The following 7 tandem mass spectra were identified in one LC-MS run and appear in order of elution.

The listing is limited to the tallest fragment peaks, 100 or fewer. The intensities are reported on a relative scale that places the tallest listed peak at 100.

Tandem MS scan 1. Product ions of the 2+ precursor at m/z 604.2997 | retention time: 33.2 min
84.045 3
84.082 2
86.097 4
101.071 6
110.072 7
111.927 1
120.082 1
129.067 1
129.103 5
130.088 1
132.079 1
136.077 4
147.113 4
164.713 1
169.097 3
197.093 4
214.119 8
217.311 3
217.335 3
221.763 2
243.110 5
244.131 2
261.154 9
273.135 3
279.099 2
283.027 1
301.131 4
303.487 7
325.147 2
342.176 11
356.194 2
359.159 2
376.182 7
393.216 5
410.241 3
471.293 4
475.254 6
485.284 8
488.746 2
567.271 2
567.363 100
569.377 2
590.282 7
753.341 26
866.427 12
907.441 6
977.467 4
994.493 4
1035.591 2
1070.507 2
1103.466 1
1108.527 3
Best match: VNQIYDVDNK 99%
Calculated monoisotopic mass: 1206.5881 Da | Mass error: -2.7 ppm
Annotated peaks: 84.05 Imm-Q-NH3 | 84.08 Imm-K-NH3 | 86.10 Imm-L/I | 101.07 Imm-Q | 129.10 y1-H2O | 130.09 y1-NH3 | 136.08 Imm-Y | 147.11 y1 | 197.09 b2-NH3 | 214.12 b2 | 244.13 y2-NH3 | 261.15 y2 | 325.15 b3-NH3 | 342.18 b3 | 356.19 int(NQI) | 359.16 y3-NH3 | 376.18 y3 | 475.25 y4 | 488.75 y8-H2O++ | 590.28 y5 | 753.34 y6 | 866.43 y7 | 977.47 y8-NH3 | 994.49 y8 | 1108.53 y9

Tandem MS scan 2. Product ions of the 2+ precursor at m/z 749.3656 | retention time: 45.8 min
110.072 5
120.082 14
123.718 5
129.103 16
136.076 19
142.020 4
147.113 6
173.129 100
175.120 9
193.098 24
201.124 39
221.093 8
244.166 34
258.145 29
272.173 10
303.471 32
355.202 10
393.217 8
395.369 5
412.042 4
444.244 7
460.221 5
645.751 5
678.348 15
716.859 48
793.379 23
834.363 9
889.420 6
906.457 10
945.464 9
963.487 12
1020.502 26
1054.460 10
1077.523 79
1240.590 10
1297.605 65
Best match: TVGYGGGIDSFAEPK 99%
Calculated monoisotopic mass: 1496.7147 Da | Mass error: +1.3 ppm | Protein's organism: Drosophila melanogaster
Annotated peaks: 120.08 Imm-F | 129.10 y1-H2O | 136.08 Imm-Y | 147.11 y1 | 173.13 a2 | 193.10 int(GY-CO) | 201.12 b2 | 221.09 int(GY) | 244.17 y2 | 258.15 b3 | 355.20 y3-H2O | 444.24 y4 | 460.22 b5-H2O | 678.35 y6 | 793.38 y7 | 906.46 y8 | 945.46 y9-H2O | 963.49 y9 | 1020.50 y10 | 1077.52 y11 | 1240.59 y12 | 1297.61 y13

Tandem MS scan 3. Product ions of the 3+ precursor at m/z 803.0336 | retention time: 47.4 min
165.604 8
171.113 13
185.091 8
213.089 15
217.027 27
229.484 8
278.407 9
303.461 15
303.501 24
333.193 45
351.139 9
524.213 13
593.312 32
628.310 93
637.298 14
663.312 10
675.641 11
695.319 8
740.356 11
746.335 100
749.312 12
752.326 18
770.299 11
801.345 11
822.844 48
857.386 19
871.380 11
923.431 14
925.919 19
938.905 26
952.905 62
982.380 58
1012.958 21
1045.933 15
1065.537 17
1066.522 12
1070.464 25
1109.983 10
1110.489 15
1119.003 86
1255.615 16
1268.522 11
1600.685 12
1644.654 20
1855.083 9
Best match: AVPDSSHLDDDERTEFPYWK 90%
Calculated monoisotopic mass: 2406.0764 Da | Mass error: +1.1 ppm | Protein's organism: Drosophila melanogaster
Annotated peaks: 171.11 b2 | 333.19 y2 | 524.21 int(PDSSH) | 593.31 y4 | 628.31 y9++ | 637.30 int(PDSSHL) | 746.34 y18+++ | 857.39 y13++ | 925.92 y14++ | 1012.96 y16++ | 1070.46 y17++ | 1109.98 y18-H2O++ | 1110.49 y18-NH3++ | 1119.00 y18++ | 1255.62 y9 | 1600.69 y12

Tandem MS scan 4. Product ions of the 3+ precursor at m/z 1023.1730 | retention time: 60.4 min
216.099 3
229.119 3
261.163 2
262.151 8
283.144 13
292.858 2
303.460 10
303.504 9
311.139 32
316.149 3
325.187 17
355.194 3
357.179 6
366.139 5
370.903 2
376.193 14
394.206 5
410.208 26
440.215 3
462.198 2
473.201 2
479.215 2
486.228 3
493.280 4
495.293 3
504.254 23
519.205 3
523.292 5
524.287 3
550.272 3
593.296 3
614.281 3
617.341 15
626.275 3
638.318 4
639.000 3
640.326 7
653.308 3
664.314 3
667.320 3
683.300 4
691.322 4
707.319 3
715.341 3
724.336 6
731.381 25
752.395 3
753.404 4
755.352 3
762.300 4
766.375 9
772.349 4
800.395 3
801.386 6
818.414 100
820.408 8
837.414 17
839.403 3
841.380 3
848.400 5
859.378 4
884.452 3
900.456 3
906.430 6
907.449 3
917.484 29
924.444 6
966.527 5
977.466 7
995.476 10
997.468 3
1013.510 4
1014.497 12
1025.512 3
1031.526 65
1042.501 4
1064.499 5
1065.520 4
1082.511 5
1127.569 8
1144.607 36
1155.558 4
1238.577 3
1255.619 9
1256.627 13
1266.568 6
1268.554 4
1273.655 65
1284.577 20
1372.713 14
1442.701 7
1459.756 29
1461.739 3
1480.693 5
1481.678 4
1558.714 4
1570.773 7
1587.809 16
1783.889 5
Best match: FYVIDQASASSDPVQSVELNVSNLQNSR 99%
Calculated monoisotopic mass: 3066.4894 Da | Mass error: +2.5 ppm
Annotated peaks: 216.10 int(QS) | 229.12 int(ID) | 262.15 y2 | 283.14 a2 | 311.14 b2 | 316.15 int(SVE) | 325.19 int(PVQ) | 357.18 int(IDQ) | 376.19 y3 | 410.21 b3 | 440.22 int(DPVQ) | 495.29 a4 | 504.25 y4 | 523.29 b4 | 617.34 y5 | 638.32 b5 | 640.33 int(PVQSVE) | 731.38 y6 | 766.38 b6 | 800.40 y7-H2O | 801.39 y7-NH3 | 818.41 y7 | 837.41 b7 | 900.46 y8-NH3 | 906.43 b8-H2O | 917.48 y8 | 924.44 b8 | 977.47 b9-H2O | 995.48 b9 | 1013.51 y9-H2O | 1014.50 y9-NH3 | 1031.53 y9 | 1064.50 b10-H2O | 1082.51 b10 | 1127.57 y10-NH3 | 1144.61 y10 | 1256.63 y11-NH3 | 1266.57 b12-H2O | 1273.66 y11 | 1284.58 b12 | 1372.71 y12 | 1459.76 y13 | 1480.69 b14 | 1570.77 y14-NH3 | 1587.81 y14

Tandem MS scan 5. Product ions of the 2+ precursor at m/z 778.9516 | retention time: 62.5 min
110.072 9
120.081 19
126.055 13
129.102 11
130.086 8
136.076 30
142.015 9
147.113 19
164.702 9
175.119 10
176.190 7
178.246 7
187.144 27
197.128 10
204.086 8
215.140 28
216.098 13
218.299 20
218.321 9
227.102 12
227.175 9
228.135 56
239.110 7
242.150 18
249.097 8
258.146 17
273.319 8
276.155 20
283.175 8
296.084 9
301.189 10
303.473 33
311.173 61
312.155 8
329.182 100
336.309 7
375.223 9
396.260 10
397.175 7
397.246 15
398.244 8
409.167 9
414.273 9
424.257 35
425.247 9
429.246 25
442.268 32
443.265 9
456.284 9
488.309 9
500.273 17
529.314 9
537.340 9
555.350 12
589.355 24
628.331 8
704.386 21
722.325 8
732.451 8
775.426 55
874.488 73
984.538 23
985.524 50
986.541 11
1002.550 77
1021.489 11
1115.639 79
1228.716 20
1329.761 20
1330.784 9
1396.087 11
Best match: INTLLQVADTLVEK 99%
Calculated monoisotopic mass: 1555.8821 Da | Mass error: +4.2 ppm
Annotated peaks: 129.10 y1-H2O | 130.09 y1-NH3 | 147.11 y1 | 187.14 int(TL-CO) | 197.13 int(TL-H2O) | 215.14 int(TL) | 216.10 int(NT) | 227.18 int(LL) | 228.14 b2 | 242.15 int(LQ) | 258.15 y2-H2O | 276.16 y2 | 301.19 a3 | 311.17 b3-H2O | 312.16 b3-NH3 | 329.18 b3 | 375.22 y3 | 414.27 a4 | 424.26 b4-H2O | 442.27 b4 | 456.28 int(TLLQ) | 488.31 y4 | 537.34 b5-H2O | 555.35 b5 | 589.36 y5 | 704.39 y6 | 775.43 y7 | 874.49 y8 | 984.54 y9-H2O | 985.52 y9-NH3 | 1002.55 y9 | 1115.64 y10 | 1228.72 y11 | 1329.76 y12

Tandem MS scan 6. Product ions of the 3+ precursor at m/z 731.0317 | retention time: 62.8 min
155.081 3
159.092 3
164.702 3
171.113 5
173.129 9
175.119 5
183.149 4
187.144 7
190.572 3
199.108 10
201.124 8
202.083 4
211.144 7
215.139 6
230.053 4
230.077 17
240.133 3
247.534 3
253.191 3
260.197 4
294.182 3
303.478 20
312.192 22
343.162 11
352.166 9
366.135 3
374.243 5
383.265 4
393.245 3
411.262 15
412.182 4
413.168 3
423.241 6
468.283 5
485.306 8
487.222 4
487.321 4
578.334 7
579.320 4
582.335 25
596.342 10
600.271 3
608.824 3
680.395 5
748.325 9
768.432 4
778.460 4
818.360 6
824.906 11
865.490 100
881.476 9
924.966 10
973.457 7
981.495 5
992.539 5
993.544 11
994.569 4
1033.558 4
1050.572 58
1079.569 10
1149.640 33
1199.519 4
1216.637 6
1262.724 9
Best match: NDLSIC[+58.0055]GTLHSVDQYLNIK 90%
Protein's organism: Drosophila melanogaster
Annotated peaks: 202.08 a2 | 230.08 b2 | 260.20 y2 | 343.16 b3 | 374.24 y3 | 412.18 b4-H2O | 413.17 b4-NH3 | 487.32 y4 | 600.27 b11++ | 608.82 y10++ | 778.46 y6 | 824.91 y14++ | 924.97 y16++ | 981.50 y17++ | 992.54 y8 | 1079.57 y9 | 1199.52 b11 | 1216.64 y10

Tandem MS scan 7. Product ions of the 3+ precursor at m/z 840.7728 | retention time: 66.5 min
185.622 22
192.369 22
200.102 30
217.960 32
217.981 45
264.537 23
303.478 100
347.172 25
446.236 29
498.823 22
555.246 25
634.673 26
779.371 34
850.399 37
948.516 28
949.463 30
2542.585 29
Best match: AQFVPLPVSVSVEFAVAATDC[+58.0055]IAK 90%
Protein's organism: Bos taurus
Annotated peaks: 200.10 b2 | 347.17 b3 | 446.24 b4 | 779.37 y7 | 850.40 y8 | 949.46 y9

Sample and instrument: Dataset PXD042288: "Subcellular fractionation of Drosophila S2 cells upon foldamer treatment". Sample origin: Drosophila melanogaster. Cells were separated with a subcellular protein fractionation kit with an adapted MNase step, then digested by iST with SP3. Peptides were run on nanoLC C18 with a 50-min gradient and DDA on a Q Exactive HF or Orbitrap Exploris 480. Experimental condition: material: cultured cells; medium: Schneider's Drosophila medium; time: 48 h. For digestion, trypsin was used. Instrument and fragmentation method: Q Exactive HF, HCD.